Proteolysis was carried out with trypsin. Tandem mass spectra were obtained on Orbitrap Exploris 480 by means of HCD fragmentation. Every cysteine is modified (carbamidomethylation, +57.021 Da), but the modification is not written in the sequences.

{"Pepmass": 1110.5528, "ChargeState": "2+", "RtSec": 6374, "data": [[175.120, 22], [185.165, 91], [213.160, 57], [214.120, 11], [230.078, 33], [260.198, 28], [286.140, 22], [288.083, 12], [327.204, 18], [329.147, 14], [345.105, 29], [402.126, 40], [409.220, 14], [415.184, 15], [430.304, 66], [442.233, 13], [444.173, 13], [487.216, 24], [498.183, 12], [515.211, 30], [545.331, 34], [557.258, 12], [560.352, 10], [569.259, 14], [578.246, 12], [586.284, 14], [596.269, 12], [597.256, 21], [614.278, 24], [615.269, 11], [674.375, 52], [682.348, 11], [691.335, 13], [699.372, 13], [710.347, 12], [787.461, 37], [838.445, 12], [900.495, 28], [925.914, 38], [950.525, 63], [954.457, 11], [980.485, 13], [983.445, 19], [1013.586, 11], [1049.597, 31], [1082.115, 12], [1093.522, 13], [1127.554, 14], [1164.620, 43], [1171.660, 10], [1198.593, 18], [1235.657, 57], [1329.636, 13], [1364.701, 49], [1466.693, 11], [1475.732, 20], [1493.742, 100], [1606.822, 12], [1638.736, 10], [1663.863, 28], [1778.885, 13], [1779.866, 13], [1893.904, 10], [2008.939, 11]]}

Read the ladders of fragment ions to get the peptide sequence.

Charge 2+ and m/z 1110.5528 put the neutral mass of the precursor at 2219.091 Da.

y series, read from the C-terminus, starting from water plus a proton (19.018):
y2 260.198: +241.180 = maybe K + L/I; order not shown
y4 430.304: +170.106 = maybe A + V, or G + L/I; order not shown
y5 545.331: +115.027 = D
y6 674.375: +129.044 = E
y7 787.461: +113.086 = L/I
y8 950.525: +163.064 = Y
y9 1049.597: +99.072 = V
y10 1164.620: +115.023 = D
y11 1235.657: +71.037 = A
y12 1364.701: +129.044 = E
y13 1493.742: +129.041 = E
y14 1606.822: +113.080 = L/I
y15 1663.863: +57.041 = G
y16 1778.885: +115.022 = D
y17 1893.904: +115.019 = D
Remainder from the last y ion to MH+: 326.19 = a gap, left open

b series, read from the N-terminus, starting from a proton (1.007):
b2 213.160: +212.153 = maybe L/I + V; order not shown
b3 327.204: +114.044 = N
b4 442.233: +115.029 = D
b5 557.258: +115.025 = D
b6 614.278: +57.020 = G

The steps fix {212.153}NDDGLEEADVYLED{170.106}{241.180}, where a mass stands for residues that they leave open. I and L are not distinguished.

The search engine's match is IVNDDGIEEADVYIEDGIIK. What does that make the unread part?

212.153 = IV (calculated 212.152)
170.106 = GI (calculated 170.106)
241.180 = IK (calculated 241.179)
The peptide's calculated mass is 2219.085 Da.

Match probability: 99%
Fragment annotation:
mz,ion
185.165,a2
213.160,b2
214.120,VN internal
230.078,ND internal
260.198,y2
286.140,DGI internal
288.083,DDG internal
327.204,b3
329.147,VND internal
345.105,NDD internal
402.126,NDDG internal
415.184,DGIE internal
430.304,y4
442.233,b4
444.173,VNDD internal
545.331,y5
557.258,b5
586.284,a6
596.269,b6-H2O
597.256,b6-NH3
614.278,b6
674.375,y6
787.461,y7
950.525,y8
1049.597,y9
1164.620,y10
1235.657,y11
1364.701,y12
1475.732,y13-H2O
1493.742,y13
1606.822,y14
1663.863,y15
1778.885,y16
1893.904,y17